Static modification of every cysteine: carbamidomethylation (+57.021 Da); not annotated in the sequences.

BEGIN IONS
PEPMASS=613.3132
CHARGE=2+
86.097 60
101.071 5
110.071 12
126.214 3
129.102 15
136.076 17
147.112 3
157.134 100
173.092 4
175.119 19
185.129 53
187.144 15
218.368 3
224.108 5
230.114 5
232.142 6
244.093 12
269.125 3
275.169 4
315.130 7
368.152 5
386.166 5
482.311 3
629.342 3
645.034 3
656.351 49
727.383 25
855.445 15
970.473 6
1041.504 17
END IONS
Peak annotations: y(1) at 175.119 | y(2) at 232.142 | y(6) at 656.351 | y(7) at 727.383 | y(9) at 855.445 | y(10) at 970.473 | y(11) at 1041.504 | b(2) at 185.129 | a(2) at 157.134 | ADG internal at 244.093 | ADGA internal at 315.130 | immonium L/I at 86.097
Proposed sequence: AIADGAAPNNVGR
Chance of being right: 0.90
Mods: none
Chemical formula: C50H84N18O18
Monoisotopic mass: 1224.6211 Da
Intensity explained: 77%
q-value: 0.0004
Species: Sordaria macrospora
Precursor neutral mass: 1224.612 Da
Specificity: one end was not made by the enzyme
Residues the ladder does not order: A1-I2, G5-A6, P8-V11

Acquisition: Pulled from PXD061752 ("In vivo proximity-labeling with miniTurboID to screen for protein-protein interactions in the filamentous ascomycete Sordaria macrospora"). The sample was prepared from Sordaria macrospora. Proximity labeling (BioID) with a smaller miniTurboID biotin ligase was tested in the filamentous fungus Sordaria macrospora, using the STRIPAK interactor SCI1 as bait. Strains expressing SCI1-TurboID, SCI1-miniTurboID (complementing a sci1 deletion) or free TurboID (control) were grown in three biological replicates, and biotinylated proteins were enriched and identified by label-free LC-MS. Conditions of this sample: material: mycelium, biotin affinity-enriched proteins; medium: Biomalt maize medium. Enzyme: trypsin. Spectrometer: Q Exactive HF. The peak lists were processed by MaxQuant, which moves fragments of known charge to their 1+ m/z.